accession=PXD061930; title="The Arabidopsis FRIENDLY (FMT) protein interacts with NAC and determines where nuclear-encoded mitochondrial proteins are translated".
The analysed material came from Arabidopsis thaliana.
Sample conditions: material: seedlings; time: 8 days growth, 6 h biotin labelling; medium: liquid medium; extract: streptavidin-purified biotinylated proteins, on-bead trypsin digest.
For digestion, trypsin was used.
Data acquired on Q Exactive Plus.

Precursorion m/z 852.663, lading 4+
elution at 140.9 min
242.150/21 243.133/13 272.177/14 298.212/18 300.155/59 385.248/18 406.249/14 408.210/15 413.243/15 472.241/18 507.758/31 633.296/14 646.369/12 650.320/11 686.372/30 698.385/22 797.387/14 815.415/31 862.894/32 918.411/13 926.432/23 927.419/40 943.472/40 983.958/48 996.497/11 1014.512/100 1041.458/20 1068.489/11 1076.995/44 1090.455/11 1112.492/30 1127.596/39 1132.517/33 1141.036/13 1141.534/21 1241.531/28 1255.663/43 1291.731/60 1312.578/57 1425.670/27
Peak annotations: 406.249 (y3 +KMK) | 650.320 (y5 +ED) | 797.387 (y6 +F) | 926.432 (y7 +E) | 1041.458 (y8 +D) | 1112.492 (y9 +A) | 1241.531 (y10 +E) | 1312.578 (y11 +A) | 1425.670 (y12 +L) | 862.894 (y15²⁺ +GNQ) | 927.419 (y16²⁺ +E) | 983.958 (y17²⁺ +L) | 1076.995 (y18²⁺ +W) | 1141.036 (y19²⁺ +Q) | 686.372 (b6) | 815.415 (b7 +E) | 408.210 (b7²⁺) | 943.472 (b8 +Q) | 472.241 (b8²⁺) | 1014.512 (b9 +A) | 507.758 (b9²⁺) | 1127.596 (b10 +I) | 1255.663 (b11 +Q) | 633.296 (y5-NH3) | 918.411 (y16-H2O²⁺) | 1068.489 (y18-NH3²⁺) | 1132.517 (y19-NH3²⁺) | 996.497 (b9-H2O) | 242.150 (int IQ) | 243.133 (int IE) | 300.155 (int LEG) | 1141.534 (y19²⁺ isotope)
Peptide: KIEDSIEQAIQWLEGNQLAEADEFEDKMK 0.99
PTMs: none; Cleavages seen: 18 of 28; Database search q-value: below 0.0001; Order not shown by the fragments: K1-I6, G15-Q17, E25-D26, K27-K29